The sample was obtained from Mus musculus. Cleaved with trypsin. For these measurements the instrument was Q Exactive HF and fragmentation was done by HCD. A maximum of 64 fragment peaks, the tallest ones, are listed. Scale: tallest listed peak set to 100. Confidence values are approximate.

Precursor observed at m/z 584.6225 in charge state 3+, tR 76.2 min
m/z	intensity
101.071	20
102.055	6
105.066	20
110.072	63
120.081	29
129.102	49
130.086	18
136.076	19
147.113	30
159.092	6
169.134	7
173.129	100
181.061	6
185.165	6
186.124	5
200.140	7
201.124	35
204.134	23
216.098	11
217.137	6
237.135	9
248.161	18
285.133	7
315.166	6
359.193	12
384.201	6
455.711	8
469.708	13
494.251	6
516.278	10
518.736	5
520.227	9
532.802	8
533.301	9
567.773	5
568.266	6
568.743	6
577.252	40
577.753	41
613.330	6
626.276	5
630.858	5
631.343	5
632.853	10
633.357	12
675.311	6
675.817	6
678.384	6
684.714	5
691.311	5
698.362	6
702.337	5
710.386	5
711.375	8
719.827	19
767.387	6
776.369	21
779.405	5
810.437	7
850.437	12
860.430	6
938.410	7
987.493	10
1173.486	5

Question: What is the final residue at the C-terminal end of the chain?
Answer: Residue: lysine (K).

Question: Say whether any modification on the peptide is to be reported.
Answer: None.

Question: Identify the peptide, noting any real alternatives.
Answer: TVIGCSGFHGDCLTLTK
Assignment confidence: 99%
Could also be: none close

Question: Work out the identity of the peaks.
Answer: 110.072: H immonium; 120.081: F immonium; 129.102: y1-H2O; 130.086: y1-NH3; 147.113: y1; 173.129: a2; 201.124: b2; 248.161: y2; 285.133: internal-FH; 494.251: y9++; 678.384: y6; 691.311: y13++; 719.827: y14++; 776.369: y15++; 850.437: y8; 987.493: y9

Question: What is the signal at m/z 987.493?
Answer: What appears at m/z 987.493 is y9, namely the last 9 residues (HGDCLTLTK), charge 1+.

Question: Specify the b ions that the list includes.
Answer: b2.